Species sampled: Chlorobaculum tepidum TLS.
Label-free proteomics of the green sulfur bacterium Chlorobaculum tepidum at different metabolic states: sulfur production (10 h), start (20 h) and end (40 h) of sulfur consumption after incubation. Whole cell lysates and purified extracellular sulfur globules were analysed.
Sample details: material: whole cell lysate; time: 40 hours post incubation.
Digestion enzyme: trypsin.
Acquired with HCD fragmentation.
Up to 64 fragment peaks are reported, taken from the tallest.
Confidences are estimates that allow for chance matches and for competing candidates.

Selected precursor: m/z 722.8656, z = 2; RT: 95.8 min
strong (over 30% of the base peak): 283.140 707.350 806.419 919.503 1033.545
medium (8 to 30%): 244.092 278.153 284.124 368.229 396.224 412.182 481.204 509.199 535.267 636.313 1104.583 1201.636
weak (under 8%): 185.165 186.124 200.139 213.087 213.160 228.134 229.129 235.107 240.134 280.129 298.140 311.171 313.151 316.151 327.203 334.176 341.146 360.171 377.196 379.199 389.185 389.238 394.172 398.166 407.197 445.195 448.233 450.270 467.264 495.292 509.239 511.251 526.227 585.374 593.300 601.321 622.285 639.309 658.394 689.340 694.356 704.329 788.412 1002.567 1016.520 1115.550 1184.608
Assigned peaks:
- y3 +MAR, 377.196
- y4 +A, 448.233
- y5 +S, 535.267
- y6 +T, 636.313
- y7 +A, 707.350
- y8 +V, 806.419
- y9 +L, 919.503
- y10 +N, 1033.545
- y11 +A, 1104.583
- y12 +P, 1201.636
- y12^2, 601.321
- b3 +AGD, 244.092
- b4 +P, 341.146
- b5 +A, 412.182
- b6 +N, 526.227
- b7 +L, 639.309
- y2-NH3, 229.129
- y3-NH3, 360.171
- y7-H2O, 689.340
- y8-H2O, 788.412
- y10-NH3, 1016.520
- y12-NH3, 1184.608
- b5-H2O, 394.172
- b6-NH3, 509.199
- b7-NH3, 622.285
- a4, 313.151
- internal-LV-CO, 185.165
- internal-NL-CO, 200.139
- internal-DP, 213.087
- internal-LV, 213.160
- internal-NL, 228.134
- internal-PAN, 283.140
- internal-DPA, 284.124
- internal-NLV, 327.203
- internal-PANL, 396.224
- internal-DPAN, 398.166
- internal-PANLV, 495.292
Best match: AGDPANLVATSAMAR (0.99)
Molecular formula: C59H101N19O21S; Bonds covered: 10 of 14; Order not fixed by the main ion series: A1-D3, M13-R15